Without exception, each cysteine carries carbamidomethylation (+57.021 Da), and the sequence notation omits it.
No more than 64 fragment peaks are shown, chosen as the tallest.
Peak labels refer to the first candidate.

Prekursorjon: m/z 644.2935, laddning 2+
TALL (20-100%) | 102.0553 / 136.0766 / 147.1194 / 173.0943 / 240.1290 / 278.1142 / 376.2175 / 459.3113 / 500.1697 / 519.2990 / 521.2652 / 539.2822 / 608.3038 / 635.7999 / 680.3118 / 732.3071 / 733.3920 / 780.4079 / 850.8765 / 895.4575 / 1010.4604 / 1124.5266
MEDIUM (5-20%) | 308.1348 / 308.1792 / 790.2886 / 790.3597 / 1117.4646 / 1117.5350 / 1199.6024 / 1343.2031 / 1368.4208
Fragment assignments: 376.22 (y3 +TQK) | 539.28 (y4 +Y) | 895.46 (y7 +DQL) | 1010.46 (y8 +D) | 1124.53 (y9 +N) | 278.11 (b2 +YN) | 521.27 (y4-H2O) | 136.08 (immonium Y)
Assignment: YNDDQLYTQK
Chance of being right: 99%
Monoisotopic mass: 1286.5779 Da | Intensity explained: 40% | Cleavages seen: 5 of 9 | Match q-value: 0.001

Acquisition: organism=Actinidia chinensis. Conditions of this sample: material: extracellular vesicles from pollen; treatment: germinated pollen; medium: germination medium (10% sucrose, boric acid, calcium nitrate). The protein sample was treated with trypsin for digestion. The instrument was TripleTOF 6600.